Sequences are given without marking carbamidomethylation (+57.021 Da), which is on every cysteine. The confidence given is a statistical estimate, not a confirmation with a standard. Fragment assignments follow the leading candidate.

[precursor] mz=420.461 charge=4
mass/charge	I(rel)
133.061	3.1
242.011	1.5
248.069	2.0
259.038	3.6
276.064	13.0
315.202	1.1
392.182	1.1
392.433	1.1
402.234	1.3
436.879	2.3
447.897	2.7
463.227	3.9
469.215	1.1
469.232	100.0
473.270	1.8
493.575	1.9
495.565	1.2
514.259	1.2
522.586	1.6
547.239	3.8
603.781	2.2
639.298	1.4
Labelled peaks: y3 315.202 | y4 402.234 | y5 473.270 | b10++ 547.239 | b11++ 603.781 | b12++ 639.298
Interpretation: M(ox)HPSLSHSEALASPAK (strong)
Mods: oxidation on M1
Formula: C71H115N21O24S
Calculated mass: 1677.8145 Da
Backbone bonds with an ion: 4 of 15
Protein match: Rapamycin-insensitive companion of mTOR (Rictor, Q6QI06)
Neutral mass: 1677.815 Da

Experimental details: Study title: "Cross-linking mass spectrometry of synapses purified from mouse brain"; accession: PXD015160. Taxonomy: Mus musculus. Synaptosomes cross-linked with 1 mM DSSO, urea denaturation, DTT/iodoacetamide, Lys-C and trypsin digestion, C18 desalting, SCX fractionation; C18 reversed-phase LC, Orbitrap Fusion CID-MS2-MS3-ETD-MS2. Experimental condition: material: hippocampal synaptosomes; treatment: DSSO cross-linking. Digest: trypsin. Setup: LTQ Orbitrap, CID.